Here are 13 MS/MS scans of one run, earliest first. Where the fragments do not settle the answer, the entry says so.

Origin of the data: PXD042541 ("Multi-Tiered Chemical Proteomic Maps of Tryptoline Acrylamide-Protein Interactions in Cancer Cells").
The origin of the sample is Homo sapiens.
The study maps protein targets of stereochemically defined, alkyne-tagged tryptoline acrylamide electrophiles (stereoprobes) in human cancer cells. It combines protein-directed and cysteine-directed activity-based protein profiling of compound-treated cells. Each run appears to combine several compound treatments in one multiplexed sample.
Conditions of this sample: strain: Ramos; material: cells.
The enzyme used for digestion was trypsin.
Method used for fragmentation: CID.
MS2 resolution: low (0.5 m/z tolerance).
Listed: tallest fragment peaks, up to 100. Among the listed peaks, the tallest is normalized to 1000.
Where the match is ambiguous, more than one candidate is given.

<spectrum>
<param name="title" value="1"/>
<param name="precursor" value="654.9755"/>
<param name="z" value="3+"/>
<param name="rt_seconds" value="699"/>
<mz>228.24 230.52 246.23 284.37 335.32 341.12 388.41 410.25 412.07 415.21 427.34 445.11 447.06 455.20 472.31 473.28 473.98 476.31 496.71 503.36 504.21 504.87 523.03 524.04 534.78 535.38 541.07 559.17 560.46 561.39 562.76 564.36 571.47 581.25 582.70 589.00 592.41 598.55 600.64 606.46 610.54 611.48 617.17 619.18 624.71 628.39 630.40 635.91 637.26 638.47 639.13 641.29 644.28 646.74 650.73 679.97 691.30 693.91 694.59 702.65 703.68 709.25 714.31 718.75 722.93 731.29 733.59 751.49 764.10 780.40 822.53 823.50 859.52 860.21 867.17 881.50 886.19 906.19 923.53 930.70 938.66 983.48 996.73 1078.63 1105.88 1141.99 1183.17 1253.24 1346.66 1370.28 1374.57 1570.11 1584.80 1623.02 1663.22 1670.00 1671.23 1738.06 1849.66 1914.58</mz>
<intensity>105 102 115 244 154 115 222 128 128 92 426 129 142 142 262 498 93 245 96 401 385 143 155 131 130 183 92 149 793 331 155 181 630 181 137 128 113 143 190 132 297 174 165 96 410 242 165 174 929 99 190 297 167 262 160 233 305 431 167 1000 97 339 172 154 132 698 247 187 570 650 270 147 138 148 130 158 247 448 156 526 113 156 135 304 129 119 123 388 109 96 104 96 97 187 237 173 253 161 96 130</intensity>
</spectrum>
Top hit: none found

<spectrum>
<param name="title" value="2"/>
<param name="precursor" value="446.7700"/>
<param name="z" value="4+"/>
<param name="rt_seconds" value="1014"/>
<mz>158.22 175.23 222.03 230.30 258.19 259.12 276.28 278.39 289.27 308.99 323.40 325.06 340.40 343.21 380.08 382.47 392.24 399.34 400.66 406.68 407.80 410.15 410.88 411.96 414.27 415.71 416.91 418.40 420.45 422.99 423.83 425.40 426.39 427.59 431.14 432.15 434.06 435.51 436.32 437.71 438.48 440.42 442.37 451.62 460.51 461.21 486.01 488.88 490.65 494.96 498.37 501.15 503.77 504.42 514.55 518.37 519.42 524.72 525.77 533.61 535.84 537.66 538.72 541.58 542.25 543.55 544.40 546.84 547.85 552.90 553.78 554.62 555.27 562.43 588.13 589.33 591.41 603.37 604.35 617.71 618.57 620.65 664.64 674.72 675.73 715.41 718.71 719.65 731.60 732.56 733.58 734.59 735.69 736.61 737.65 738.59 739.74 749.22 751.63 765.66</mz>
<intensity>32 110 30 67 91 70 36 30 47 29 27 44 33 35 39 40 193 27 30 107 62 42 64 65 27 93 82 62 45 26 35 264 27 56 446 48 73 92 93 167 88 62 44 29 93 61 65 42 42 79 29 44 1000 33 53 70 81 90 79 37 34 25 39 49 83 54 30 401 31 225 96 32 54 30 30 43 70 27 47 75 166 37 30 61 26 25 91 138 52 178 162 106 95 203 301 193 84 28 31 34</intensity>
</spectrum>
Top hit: unidentified

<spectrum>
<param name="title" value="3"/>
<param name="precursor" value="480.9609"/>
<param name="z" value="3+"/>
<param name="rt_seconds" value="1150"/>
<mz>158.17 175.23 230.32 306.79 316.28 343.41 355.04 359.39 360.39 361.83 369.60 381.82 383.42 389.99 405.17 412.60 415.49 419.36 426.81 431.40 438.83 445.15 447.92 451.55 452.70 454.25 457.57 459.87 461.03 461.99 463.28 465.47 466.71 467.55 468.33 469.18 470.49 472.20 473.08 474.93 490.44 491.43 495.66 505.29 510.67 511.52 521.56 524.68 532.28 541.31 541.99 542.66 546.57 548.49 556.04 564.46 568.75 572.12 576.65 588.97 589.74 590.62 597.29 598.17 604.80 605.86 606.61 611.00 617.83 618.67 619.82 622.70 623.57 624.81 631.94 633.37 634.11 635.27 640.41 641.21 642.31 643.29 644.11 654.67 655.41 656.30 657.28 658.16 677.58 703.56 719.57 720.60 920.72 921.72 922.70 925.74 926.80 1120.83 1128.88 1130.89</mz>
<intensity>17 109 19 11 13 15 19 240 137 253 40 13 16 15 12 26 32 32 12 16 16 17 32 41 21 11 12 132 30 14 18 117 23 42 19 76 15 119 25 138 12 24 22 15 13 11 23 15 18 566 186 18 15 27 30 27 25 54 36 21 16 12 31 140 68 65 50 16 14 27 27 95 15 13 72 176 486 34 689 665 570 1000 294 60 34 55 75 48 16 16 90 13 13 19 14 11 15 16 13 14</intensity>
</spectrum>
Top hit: (tmtpro)-SVLDK(tmtpro)DR (low, 40%)
Annotation: 175.23 y1, 361.83 y3++, 419.36 y4++, 491.43 b2, 634.11 b6++, 719.57 b4, 720.60 b4 isotope

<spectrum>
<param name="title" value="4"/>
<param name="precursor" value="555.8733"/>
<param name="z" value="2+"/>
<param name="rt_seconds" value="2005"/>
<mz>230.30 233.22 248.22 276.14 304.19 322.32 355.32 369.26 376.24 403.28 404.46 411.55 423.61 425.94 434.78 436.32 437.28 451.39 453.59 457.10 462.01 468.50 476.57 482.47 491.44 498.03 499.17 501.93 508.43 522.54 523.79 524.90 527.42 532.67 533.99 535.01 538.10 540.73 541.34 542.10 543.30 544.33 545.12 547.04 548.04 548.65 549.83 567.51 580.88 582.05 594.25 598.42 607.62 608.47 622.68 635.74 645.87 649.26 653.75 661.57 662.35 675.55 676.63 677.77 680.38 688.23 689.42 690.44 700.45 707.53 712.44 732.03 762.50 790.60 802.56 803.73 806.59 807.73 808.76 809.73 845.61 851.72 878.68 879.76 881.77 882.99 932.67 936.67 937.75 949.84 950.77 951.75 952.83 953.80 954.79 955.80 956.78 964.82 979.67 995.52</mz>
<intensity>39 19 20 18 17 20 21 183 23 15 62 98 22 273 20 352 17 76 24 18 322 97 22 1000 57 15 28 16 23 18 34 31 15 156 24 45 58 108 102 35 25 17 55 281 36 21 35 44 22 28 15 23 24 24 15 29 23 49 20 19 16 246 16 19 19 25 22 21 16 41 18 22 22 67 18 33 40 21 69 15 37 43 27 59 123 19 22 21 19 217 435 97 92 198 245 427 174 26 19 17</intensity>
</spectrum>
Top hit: unknown

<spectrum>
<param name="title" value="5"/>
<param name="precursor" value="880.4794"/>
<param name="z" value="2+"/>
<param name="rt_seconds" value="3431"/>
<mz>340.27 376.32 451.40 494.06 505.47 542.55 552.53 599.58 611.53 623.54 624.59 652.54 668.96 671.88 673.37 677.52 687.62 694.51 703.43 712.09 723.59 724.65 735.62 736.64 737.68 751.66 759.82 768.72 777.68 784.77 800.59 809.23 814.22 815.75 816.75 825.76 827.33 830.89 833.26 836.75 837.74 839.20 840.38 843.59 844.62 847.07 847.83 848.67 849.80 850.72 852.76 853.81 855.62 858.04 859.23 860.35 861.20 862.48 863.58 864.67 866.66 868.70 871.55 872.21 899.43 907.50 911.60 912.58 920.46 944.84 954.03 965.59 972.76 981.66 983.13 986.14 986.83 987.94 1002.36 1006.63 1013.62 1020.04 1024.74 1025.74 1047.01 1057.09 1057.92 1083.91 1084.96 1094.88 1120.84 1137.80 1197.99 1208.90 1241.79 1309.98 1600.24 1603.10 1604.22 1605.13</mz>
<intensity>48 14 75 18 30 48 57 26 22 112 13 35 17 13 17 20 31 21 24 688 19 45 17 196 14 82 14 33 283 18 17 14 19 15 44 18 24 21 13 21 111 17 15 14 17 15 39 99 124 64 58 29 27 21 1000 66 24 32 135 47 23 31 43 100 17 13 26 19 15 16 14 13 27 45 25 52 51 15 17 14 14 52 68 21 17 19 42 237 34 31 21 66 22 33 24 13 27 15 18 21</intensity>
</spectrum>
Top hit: (tmtpro)-SC(cam)PGTASTAATK(tmtpro) (low, 45%)
Annotation: 451.40 y1, 623.54 y3, 624.59 y3 isotope, 694.51 y4, 777.68 y5-H2O, 1094.88 y9-NH3, 1137.80 b9

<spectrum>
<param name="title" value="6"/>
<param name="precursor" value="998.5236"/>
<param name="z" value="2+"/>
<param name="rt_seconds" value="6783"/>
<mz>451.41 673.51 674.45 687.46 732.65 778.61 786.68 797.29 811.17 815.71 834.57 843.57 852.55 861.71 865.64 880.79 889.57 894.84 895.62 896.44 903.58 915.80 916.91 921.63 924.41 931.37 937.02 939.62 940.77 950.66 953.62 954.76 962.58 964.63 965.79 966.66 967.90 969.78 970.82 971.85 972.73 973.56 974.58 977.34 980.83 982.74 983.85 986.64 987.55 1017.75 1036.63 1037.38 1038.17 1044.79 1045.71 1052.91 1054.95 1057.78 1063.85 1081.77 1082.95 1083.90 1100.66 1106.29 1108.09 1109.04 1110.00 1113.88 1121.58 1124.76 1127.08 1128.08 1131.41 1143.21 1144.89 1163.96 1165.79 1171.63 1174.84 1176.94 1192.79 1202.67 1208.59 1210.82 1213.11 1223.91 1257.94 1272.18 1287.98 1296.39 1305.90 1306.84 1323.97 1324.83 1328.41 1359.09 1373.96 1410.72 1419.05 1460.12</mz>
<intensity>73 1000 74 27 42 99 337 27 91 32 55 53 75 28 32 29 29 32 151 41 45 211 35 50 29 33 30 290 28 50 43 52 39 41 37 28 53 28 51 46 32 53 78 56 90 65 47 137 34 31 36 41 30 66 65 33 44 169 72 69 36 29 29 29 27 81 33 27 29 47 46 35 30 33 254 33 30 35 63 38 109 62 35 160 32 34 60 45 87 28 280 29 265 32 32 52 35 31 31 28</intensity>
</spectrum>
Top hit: unknown

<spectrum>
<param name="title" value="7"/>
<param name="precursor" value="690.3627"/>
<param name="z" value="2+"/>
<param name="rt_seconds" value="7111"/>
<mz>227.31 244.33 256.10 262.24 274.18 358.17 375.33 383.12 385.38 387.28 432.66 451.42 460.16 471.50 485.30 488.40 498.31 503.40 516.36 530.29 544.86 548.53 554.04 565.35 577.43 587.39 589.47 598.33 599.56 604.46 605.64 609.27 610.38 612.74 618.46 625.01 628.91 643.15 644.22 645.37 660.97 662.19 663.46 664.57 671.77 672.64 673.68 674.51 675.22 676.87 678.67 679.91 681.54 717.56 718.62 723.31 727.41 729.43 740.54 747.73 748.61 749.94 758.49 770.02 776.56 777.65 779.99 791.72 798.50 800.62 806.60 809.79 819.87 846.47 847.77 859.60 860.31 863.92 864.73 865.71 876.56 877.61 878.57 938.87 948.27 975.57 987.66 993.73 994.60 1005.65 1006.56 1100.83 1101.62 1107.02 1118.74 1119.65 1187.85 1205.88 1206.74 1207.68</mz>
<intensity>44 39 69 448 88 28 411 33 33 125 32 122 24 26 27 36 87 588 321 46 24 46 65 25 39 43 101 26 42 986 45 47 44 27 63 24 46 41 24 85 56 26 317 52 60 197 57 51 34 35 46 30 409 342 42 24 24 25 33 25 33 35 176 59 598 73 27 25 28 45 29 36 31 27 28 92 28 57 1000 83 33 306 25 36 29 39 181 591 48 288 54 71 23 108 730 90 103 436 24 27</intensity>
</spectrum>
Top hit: unassigned

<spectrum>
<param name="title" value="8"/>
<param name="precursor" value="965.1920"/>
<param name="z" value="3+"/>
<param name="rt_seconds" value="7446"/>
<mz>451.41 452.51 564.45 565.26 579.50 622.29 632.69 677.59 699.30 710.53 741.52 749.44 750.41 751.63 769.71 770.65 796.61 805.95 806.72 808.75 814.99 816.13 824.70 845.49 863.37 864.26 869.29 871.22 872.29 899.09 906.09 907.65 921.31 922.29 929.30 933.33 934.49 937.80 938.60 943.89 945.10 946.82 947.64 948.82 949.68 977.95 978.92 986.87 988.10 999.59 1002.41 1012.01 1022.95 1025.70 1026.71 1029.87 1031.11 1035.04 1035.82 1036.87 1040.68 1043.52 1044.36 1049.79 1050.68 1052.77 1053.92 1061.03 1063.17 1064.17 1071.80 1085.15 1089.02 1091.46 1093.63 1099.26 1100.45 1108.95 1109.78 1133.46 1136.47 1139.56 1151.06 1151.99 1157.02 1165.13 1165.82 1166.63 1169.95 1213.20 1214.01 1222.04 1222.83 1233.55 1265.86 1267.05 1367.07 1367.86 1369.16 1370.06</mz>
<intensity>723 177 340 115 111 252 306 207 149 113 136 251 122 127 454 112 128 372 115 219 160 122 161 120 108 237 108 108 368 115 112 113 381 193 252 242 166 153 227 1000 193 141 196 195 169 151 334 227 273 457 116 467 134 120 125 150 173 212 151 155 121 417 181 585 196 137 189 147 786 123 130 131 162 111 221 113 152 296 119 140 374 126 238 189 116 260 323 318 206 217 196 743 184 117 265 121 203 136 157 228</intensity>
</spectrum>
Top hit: unidentified

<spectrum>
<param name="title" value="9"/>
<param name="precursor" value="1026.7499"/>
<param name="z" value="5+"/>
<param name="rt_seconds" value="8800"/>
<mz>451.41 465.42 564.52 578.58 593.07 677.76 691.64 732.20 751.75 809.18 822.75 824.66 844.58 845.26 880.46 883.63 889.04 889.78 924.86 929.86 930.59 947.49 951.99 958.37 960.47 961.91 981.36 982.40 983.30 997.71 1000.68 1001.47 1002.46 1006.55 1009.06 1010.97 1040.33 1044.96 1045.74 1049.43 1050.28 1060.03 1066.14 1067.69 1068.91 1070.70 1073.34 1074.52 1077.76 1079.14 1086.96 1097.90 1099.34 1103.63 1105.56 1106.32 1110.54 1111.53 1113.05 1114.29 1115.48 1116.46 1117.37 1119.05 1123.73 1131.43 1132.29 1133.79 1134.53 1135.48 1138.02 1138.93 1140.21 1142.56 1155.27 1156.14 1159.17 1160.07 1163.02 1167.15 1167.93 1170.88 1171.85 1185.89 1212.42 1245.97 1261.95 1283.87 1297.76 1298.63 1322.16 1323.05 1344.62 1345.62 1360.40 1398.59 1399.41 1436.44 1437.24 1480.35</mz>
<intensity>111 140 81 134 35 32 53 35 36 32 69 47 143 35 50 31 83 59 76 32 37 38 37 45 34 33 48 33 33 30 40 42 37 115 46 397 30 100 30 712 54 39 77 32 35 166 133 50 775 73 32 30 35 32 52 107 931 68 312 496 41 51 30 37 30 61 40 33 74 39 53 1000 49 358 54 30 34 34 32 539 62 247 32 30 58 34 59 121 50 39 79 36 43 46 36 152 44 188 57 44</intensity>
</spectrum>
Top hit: no peptide assigned

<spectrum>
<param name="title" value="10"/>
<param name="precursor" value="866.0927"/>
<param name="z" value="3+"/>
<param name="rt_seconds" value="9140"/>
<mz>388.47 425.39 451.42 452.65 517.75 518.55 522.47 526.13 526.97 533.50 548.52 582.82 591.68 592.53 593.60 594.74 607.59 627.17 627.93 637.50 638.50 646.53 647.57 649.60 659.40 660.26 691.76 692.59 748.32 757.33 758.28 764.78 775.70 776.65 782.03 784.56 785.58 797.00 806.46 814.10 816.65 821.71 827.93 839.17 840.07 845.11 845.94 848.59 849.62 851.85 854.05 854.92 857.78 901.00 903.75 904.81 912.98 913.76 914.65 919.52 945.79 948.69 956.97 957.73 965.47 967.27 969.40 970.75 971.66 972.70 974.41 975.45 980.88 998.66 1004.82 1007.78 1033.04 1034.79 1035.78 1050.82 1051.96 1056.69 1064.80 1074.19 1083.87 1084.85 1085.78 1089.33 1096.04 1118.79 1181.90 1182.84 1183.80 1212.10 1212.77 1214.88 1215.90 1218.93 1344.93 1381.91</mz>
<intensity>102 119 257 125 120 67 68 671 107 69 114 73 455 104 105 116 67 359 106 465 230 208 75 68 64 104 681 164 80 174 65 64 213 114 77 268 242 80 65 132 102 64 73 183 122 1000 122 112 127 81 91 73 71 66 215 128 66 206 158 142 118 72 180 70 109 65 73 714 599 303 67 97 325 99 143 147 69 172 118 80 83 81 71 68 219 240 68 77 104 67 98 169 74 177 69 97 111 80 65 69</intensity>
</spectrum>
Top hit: no reliable match

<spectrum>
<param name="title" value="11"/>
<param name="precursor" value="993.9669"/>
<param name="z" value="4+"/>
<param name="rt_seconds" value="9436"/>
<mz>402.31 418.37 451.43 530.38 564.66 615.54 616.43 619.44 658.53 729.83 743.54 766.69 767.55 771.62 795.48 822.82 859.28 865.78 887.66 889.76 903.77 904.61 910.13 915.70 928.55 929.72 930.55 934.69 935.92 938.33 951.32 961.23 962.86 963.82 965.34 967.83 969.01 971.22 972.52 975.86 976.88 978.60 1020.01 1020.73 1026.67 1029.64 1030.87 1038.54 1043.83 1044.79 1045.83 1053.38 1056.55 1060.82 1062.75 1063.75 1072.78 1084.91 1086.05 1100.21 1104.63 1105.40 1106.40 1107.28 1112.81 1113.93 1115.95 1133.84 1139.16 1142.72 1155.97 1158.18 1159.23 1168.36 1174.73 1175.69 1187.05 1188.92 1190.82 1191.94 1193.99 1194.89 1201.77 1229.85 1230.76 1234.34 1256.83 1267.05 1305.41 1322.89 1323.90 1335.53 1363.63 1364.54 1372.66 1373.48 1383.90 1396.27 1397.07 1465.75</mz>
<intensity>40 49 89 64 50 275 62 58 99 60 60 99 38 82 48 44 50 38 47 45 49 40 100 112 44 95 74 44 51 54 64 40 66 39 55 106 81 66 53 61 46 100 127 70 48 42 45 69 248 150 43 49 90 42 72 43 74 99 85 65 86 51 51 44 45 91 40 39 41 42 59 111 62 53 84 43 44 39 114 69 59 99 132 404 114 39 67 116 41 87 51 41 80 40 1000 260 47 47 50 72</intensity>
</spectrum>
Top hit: unassigned

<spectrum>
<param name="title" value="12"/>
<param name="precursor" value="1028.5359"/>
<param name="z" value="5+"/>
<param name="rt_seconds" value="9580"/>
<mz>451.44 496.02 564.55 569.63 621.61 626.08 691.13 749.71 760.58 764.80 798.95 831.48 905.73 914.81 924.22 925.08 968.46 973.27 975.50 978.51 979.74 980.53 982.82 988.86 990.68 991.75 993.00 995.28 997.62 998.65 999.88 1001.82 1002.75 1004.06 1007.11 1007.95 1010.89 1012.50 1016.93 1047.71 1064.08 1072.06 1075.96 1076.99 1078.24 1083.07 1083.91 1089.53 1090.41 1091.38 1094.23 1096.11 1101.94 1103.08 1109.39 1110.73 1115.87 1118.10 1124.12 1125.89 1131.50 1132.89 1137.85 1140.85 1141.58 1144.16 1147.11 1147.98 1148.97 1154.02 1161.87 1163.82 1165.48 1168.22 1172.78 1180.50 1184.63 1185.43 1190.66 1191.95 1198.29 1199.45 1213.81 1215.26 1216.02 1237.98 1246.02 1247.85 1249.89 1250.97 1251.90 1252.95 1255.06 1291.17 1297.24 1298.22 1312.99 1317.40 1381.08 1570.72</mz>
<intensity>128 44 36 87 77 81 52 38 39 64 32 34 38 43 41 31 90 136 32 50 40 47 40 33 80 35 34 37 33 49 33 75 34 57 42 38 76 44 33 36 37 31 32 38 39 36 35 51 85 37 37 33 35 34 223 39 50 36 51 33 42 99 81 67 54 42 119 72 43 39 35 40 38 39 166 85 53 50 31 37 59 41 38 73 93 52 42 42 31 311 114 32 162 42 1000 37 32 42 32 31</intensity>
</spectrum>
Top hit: no peptide assigned

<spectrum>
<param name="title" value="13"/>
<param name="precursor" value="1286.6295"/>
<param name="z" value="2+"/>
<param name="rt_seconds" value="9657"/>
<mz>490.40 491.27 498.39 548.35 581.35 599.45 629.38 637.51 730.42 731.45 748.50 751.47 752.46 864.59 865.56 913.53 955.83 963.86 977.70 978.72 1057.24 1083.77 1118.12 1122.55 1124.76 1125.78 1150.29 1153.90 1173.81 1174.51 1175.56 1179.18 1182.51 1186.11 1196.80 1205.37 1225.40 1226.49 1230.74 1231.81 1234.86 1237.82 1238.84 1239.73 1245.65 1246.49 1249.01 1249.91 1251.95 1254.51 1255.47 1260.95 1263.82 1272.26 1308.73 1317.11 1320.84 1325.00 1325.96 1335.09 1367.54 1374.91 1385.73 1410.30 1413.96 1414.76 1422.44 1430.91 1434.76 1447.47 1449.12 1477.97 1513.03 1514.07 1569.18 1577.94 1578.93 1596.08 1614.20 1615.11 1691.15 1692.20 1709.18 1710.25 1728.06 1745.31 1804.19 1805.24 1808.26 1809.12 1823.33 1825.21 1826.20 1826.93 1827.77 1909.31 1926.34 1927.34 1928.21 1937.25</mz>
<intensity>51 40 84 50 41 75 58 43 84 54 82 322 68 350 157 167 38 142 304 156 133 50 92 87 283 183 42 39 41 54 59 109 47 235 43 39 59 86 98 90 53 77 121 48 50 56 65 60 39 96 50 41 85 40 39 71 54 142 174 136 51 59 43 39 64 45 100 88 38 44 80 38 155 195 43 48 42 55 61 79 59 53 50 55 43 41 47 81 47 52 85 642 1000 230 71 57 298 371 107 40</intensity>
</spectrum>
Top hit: no reliable match